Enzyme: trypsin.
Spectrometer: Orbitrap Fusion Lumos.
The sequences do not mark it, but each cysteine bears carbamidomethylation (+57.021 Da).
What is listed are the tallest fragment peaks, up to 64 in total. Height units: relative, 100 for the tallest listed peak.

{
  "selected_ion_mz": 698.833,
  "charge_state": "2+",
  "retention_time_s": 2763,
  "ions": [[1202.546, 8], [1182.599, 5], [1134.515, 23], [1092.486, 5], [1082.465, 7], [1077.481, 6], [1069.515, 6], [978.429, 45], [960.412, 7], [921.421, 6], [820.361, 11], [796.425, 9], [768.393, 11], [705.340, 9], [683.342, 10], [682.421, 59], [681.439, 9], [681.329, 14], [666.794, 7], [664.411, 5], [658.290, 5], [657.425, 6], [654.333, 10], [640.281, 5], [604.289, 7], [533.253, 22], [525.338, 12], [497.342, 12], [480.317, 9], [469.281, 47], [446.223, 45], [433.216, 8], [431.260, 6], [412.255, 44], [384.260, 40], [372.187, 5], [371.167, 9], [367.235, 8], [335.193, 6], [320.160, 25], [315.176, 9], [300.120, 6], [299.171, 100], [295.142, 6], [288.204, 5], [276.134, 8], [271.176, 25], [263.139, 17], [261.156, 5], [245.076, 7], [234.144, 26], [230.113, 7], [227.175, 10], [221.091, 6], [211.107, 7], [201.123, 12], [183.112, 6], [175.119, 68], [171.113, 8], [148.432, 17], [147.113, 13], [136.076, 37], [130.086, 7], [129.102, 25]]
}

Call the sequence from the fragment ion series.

The precursor is at m/z 698.833, its charge is 2+, and its neutral mass is 1395.651 Da.

We read the y series from the C-terminus, starting from water plus a proton (19.018):
y1 147.113: +128.095 = K
y2 234.144: +87.031 = S
y4 446.223: +212.079 = a gap that fits D + P (order open)
y5 533.253: +87.030 = S
y6 604.289: +71.036 = A
y7 705.340: +101.051 = T
y8 820.361: +115.021 = D
y9 921.421: +101.060 = T
y10 978.429: +57.008 = G
y 1134.515: +156.086 = a gap that fits R, or G + V (order open)
How far from the last y ion to MH+? 262.14 = a gap that fits V + Y (order open)

Take a proton (1.007) as the start and read the b series from the N-terminus:
b2 263.139: +262.132 = a gap that fits V + Y (order open)
b3 320.160: +57.021 = G

Given the precursor mass, the b ion at 320.160 and the y ion at 978.429 break bonds that are 99.08 apart: V

Partial sequence: <gap 262.132>GVGTDTAS<gap 212.079>SK.

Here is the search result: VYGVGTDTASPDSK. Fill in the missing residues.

VY accounts for the 262.132 gap (calc. 262.132).
PD accounts for the 212.079 gap (calc. 212.080).
Peptide mass: 1395.652 Da (calculated).

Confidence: near certain, 99%
Peak identities:
129.10 y1-H2O
130.09 y1-NH3
136.08 immonium Y
147.11 y1
234.14 y2
263.14 b2
300.12 internal SPD
320.16 b3
446.22 y4
533.25 y5
604.29 y6
640.28 y13-H2O 2+
705.34 y7
820.36 y8
921.42 y9
960.41 y10-H2O
978.43 y10
1134.52 y12